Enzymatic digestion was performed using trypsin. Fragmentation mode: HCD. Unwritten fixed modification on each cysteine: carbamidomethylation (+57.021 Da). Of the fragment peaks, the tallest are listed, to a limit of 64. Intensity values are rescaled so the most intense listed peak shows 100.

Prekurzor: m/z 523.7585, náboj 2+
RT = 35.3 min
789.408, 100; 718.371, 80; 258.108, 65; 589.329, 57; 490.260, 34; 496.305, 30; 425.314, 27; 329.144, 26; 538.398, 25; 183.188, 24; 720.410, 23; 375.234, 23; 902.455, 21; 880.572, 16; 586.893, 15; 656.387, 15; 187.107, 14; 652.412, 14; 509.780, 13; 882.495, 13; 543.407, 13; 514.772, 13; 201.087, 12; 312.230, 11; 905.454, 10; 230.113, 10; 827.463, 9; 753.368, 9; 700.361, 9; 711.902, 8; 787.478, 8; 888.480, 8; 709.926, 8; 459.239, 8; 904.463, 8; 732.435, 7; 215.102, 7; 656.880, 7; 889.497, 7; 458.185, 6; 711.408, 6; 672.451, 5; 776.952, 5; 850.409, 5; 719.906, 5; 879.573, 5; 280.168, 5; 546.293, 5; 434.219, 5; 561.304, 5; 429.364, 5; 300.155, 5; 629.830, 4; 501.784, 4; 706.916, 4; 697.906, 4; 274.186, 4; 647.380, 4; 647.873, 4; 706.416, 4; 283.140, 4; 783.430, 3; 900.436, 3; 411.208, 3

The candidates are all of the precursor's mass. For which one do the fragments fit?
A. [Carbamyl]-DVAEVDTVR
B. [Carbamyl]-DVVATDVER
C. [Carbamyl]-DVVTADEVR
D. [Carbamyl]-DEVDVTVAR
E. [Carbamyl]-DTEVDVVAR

A fits best.

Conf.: high, 99%
Peak annotations: 274.186: y2 | 375.234: y3 | 490.260: y4 | 589.329: y5 | 718.371: y6 | 789.408: y7 | 888.480: y8 | 258.108: b2 | 329.144: b3 | 458.185: b4 | 700.361: y6-H2O | 230.113: a2 | 187.107: int VD-CO | 201.087: int AE | 215.102: int VD | 300.155: int VAE